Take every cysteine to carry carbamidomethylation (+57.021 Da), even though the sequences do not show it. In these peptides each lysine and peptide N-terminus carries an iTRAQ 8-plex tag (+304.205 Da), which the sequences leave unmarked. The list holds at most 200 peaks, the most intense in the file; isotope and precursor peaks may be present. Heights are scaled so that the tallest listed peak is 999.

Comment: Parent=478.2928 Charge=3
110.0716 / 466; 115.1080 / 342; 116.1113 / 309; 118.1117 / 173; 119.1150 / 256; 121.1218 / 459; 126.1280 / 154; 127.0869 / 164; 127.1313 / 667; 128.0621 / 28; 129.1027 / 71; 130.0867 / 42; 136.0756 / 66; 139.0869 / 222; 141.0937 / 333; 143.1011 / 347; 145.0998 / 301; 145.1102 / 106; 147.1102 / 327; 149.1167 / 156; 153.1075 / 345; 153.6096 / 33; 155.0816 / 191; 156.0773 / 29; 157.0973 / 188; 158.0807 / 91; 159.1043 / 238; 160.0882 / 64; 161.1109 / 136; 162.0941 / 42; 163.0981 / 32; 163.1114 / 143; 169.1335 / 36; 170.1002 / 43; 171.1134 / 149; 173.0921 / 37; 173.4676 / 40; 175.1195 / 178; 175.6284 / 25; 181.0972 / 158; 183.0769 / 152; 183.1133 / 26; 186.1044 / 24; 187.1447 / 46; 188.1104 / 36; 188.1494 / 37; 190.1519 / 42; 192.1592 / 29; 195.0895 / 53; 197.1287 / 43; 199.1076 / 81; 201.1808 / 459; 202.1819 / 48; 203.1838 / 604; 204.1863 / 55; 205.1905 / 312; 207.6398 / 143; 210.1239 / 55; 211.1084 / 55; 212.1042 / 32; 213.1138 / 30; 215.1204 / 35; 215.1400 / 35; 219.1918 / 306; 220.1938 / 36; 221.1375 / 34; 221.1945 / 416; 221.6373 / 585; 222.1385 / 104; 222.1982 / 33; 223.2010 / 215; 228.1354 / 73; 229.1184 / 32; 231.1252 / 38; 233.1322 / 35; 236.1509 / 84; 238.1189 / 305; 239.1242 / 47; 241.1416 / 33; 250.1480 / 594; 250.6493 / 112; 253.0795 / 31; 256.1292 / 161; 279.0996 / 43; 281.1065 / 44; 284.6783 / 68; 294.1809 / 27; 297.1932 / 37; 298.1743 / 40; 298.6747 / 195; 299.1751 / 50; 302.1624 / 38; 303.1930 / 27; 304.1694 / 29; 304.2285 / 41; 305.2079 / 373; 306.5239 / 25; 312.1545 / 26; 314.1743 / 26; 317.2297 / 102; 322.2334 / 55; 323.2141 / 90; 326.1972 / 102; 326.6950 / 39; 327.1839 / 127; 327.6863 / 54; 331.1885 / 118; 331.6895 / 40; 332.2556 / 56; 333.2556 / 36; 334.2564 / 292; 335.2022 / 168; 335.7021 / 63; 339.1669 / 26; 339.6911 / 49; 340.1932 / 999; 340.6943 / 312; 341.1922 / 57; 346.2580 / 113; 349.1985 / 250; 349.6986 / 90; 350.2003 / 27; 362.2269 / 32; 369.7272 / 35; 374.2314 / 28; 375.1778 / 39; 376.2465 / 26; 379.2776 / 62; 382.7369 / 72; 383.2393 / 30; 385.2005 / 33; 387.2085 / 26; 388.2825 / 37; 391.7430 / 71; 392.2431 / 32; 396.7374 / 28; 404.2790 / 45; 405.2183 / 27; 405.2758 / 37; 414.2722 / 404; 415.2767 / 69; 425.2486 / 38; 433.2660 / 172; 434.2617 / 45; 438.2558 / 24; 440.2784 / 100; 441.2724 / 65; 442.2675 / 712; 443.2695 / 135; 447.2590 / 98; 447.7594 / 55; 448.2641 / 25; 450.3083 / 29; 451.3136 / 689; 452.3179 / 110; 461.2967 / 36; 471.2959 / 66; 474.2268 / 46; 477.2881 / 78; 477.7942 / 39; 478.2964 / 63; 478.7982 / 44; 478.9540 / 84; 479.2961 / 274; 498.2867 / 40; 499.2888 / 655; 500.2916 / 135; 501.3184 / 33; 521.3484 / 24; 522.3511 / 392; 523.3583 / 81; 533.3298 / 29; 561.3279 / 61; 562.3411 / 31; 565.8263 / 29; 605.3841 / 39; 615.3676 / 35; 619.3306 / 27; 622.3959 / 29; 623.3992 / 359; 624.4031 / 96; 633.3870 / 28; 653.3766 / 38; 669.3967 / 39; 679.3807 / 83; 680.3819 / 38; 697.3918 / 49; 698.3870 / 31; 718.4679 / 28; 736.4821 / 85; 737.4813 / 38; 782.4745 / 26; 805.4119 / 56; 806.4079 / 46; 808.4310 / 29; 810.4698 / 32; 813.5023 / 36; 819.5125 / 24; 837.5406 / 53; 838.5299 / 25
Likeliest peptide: HGPTLTAK
Match confidence: very strong, 99%
Runners-up: none
Mods: only the fixed ones
Matched intensity: 45%
Bond coverage: 7 of 7
Ions assigned: 110.0716 H immonium, 115.1080 reporter ion, 116.1113 reporter ion, 118.1117 reporter ion, 119.1150 reporter ion, 121.1218 reporter ion, 221.6373 b1²⁺, 222.1385 b1²⁺ iso1, 238.1189 int(GPT-H2O), 239.1242 int(GPT-H2O) iso1, 241.1416 b2-H2O²⁺, 250.1480 b2²⁺, 250.6493 b2²⁺ iso1, 256.1292 int(GPT), 298.6747 b3²⁺, 299.1751 b3²⁺ iso1, 305.2079 intact tag, 340.1932 b4-H2O²⁺, 340.6943 b4-H2O²⁺ iso1, 349.1985 b4²⁺, 349.6986 b4²⁺ iso1, 350.2003 b4²⁺ iso2, 396.7374 b5-H2O²⁺, 414.2722 a1, 415.2767 a1 iso1, 442.2675 b1, 443.2695 b1 iso1, 447.2590 b6-H2O²⁺, 447.7594 b6-H2O²⁺ iso1, 448.2641 b6-H2O²⁺ iso2, 451.3136 y1, 452.3179 y1 iso1, 471.2959 a2, 499.2888 b2, 500.2916 b2 iso1, 522.3511 y2, 523.3583 y2 iso1, 605.3841 y3-H2O, 623.3992 y3, 624.4031 y3 iso1, 669.3967 a4, 679.3807 b4-H2O, 680.3819 b4-H2O iso1, 697.3918 b4, 718.4679 y4-H2O, 736.4821 y4, 737.4813 y4 iso1, 782.4745 a5, 810.4698 b5, 819.5125 y5-H2O

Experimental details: Sample from Sus scrofa domesticus. Proteins were digested with trypsin. Mass spectrometer: Orbitrap Fusion. Fragmentation method: HCD.